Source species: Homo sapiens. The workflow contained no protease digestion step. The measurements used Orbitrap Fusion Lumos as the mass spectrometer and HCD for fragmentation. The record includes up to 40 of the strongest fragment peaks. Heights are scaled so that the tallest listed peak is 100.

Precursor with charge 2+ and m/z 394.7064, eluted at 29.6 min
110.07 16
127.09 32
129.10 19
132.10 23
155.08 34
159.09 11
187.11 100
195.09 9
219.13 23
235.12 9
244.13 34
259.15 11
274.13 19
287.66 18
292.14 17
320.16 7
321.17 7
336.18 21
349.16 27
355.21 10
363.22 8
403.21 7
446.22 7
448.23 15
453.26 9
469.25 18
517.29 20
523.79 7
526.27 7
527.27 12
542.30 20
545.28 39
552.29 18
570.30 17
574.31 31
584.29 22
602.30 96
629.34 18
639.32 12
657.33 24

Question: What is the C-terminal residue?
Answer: A, that is, alanine.

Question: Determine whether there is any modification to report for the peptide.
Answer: No, nothing to report.

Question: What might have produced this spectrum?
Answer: GPHGPVGPA - 99%

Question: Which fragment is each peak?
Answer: 110.07: imm. H, 127.09: a2, 155.08: b2, 187.11: y2, 195.09: int HG, 235.12: int PH, 244.13: y3, 274.13: b3-H2O, 292.14: b3, 321.17: a4, 349.16: b4, 446.22: b5, 517.29: a6, 527.27: b6-H2O, 545.28: b6, 574.31: a7, 584.29: b7-H2O, 602.30: b7

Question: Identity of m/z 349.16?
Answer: Ion b4 is the peak at m/z 349.16: the first 4 residues (GPHG), charge 1+.

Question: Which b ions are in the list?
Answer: b2, b3, b4, b5, b6 and b7.

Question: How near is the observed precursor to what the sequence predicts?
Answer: Calc. m/z 394.7061, error +0.7 ppm.

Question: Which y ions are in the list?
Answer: y2 and y3.